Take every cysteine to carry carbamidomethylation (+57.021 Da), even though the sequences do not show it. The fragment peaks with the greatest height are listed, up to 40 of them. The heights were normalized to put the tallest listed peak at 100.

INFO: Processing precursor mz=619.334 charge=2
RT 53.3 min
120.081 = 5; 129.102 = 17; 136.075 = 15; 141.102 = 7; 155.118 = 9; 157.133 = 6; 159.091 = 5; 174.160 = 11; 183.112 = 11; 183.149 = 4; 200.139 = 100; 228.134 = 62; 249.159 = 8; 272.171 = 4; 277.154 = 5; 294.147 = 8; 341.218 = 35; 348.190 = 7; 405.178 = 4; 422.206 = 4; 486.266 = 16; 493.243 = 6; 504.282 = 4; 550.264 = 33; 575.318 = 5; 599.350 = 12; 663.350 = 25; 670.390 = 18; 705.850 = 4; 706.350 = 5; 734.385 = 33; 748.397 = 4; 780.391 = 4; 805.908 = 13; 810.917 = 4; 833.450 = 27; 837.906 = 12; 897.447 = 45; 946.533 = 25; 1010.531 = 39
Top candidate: NILYAIGAQM[+15.9949]K
Estimated probability: 99%
Monoisotopic mass: 1236.6536 Da | Bonds covered: 8 of 10 | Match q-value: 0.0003 | From protein: Secreted aspartic protease 5 (SAP5, P43094) | Residues: 309-319 | Protein's organism: Candida albicans | Measured neutral mass: 1236.653 Da
Explained peaks: 129.102 -> y1-H2O | 136.075 -> immonium Y | 200.139 -> a2 | 228.134 -> b2 | 249.159 -> internal LY-CO | 277.154 -> internal LY | 294.147 -> y2 | 341.218 -> b3 | 348.190 -> internal LYA | 405.178 -> y3-NH3 | 422.206 -> y3 | 486.266 -> b4-H2O | 493.243 -> y4 | 504.282 -> b4 | 550.264 -> y5 | 575.318 -> b5 | 599.350 -> y6-CH4SO | 663.350 -> y6 | 670.390 -> b6-H2O | 734.385 -> y7 | 833.450 -> y8-CH4SO | 897.447 -> y8 | 946.533 -> y9-CH4SO | 1010.531 -> y9

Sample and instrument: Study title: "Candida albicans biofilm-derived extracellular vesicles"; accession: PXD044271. Species sampled: Candida albicans. Proteomic identification of proteins carried by extracellular vesicles isolated from 48-h biofilms of Candida albicans, used to study the vesicles' roles in caspofungin tolerance, biofilm detachment and proteolytic activity. The deposited run covers vesicles from strain SC5314. Conditions of this sample: strain: SC5314; material: biofilm-derived extracellular vesicles; medium: RPMI 1640 with HEPES; time: 48 h biofilm growth. Protein cleavage by trypsin. The instrument used was Q Exactive HF.